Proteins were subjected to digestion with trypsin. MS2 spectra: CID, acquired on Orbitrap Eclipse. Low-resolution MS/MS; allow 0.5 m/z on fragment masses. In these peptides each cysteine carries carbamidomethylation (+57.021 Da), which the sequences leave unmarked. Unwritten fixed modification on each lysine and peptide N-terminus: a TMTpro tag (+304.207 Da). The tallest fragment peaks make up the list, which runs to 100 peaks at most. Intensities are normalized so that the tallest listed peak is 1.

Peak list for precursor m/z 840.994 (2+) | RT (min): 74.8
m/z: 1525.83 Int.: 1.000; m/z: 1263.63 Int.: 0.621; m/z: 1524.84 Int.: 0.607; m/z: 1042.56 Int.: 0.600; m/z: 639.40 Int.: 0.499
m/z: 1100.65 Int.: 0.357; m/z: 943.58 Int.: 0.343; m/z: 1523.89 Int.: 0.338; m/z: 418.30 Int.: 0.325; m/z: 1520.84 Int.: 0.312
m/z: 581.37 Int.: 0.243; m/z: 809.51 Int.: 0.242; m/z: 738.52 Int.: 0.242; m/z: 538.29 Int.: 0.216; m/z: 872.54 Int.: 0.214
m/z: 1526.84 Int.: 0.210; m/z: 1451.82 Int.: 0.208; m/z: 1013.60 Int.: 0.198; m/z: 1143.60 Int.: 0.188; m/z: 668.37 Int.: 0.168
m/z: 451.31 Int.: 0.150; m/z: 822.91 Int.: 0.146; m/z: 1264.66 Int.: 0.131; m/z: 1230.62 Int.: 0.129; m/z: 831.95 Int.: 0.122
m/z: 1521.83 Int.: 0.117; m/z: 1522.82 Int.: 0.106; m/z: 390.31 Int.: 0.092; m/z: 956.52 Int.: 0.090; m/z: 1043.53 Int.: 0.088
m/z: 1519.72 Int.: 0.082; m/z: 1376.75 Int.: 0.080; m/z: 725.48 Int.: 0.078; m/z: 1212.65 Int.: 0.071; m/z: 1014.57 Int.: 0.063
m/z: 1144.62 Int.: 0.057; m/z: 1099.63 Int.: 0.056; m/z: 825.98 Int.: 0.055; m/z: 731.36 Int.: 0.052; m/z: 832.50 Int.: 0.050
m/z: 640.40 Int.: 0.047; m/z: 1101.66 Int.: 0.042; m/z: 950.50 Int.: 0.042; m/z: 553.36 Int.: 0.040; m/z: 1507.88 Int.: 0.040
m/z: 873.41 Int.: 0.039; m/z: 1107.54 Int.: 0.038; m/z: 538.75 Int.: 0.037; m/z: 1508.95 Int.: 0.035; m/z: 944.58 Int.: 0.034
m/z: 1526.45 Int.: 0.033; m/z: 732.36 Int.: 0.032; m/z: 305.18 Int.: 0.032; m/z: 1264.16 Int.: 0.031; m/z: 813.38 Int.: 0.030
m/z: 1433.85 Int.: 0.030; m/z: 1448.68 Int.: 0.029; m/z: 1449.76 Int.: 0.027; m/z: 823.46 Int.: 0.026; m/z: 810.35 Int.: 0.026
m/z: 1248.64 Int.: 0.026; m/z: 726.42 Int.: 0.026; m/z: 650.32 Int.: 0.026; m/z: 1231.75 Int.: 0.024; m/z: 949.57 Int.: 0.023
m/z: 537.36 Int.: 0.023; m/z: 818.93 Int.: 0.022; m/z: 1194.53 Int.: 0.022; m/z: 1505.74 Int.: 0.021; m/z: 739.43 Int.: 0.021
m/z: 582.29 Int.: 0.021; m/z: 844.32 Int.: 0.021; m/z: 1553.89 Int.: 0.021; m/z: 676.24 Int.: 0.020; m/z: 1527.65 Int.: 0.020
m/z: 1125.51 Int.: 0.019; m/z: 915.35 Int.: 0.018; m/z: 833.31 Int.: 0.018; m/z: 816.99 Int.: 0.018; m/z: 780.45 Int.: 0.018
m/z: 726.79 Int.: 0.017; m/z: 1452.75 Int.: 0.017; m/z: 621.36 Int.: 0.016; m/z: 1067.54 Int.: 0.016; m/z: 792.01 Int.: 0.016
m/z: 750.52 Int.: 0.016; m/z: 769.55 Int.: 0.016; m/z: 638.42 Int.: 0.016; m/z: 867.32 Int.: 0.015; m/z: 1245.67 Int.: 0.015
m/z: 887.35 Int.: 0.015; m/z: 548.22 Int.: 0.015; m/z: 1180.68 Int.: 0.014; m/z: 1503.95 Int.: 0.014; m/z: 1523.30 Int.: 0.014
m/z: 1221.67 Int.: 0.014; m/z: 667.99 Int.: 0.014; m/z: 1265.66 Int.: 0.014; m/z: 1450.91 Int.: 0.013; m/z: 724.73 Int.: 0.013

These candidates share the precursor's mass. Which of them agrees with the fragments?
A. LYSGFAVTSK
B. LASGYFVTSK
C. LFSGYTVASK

Answer A: LYSGFAVTSK. Totals of matched b and y ions: 18 for A, 11 for B and 8 for C.

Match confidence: 99%
Ion assignments: y1 at 451.31, y2 at 538.29, y3 at 639.40, y4 at 738.52, y5 at 809.51, y6 at 956.52, y7 at 1013.60, y8 at 1100.65, y9 at 1263.63, b1 at 418.30, b2 at 581.37, b3 at 668.37, b4 at 725.48, b5 at 872.54, b6 at 943.58, b7 at 1042.56, b8 at 1143.60, b9 at 1230.62, b3-H2O at 650.32, b9-H2O at 1212.65, a1 at 390.31, a2 at 553.36, precursor-H2O^2 at 831.95, b2 iso1 at 582.29, b4 iso1 at 726.42, y4 iso1 at 739.43, y5 iso1 at 810.35, b5 iso1 at 873.41, b6 iso1 at 944.58, b7 iso1 at 1043.53, y8 iso1 at 1101.66, b8 iso1 at 1144.62, b9 iso1 at 1231.75